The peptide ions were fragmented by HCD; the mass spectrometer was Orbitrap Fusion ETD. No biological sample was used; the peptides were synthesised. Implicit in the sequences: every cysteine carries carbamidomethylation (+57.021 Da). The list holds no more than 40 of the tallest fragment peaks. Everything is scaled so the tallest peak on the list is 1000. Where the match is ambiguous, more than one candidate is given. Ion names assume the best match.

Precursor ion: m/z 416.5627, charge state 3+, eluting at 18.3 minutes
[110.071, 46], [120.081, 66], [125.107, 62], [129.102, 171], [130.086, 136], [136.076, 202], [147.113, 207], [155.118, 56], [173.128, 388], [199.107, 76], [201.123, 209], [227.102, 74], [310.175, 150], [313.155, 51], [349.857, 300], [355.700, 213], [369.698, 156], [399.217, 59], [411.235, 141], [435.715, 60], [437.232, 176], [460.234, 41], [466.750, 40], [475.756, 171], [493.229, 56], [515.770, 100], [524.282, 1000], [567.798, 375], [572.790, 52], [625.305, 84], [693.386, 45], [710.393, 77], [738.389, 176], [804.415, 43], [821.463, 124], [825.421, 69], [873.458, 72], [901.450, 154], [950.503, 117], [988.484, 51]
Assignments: y8²⁺ at 524.282 | a2 at 173.128 | y9²⁺ at 567.798 | y8³⁺ at 349.857 | b2 at 201.123 | y1 at 147.113 | immonium Y at 136.076 | internal PEQRNL at 738.389 | y7²⁺ at 475.756 | y1-H2O at 129.102 | y2 at 310.175 | y6²⁺ at 411.235 | y1-NH3 at 130.086 | y6 at 821.463 | y7 at 950.503 | y8-NH3²⁺ at 515.770 | internal PEQRN at 625.305 | internal PE-CO at 199.107 | internal PE at 227.102 | b7 at 825.421 | y7-H2O²⁺ at 466.750
Assignment: LSPEQRNLYK
Estimated probability: 0.99
Modified residues: none | Molecular formula: C55H90N16O17 | Intensity explained: 74% | Backbone bonds with an ion: 7 of 9 | Order taken from the database: Q5-N7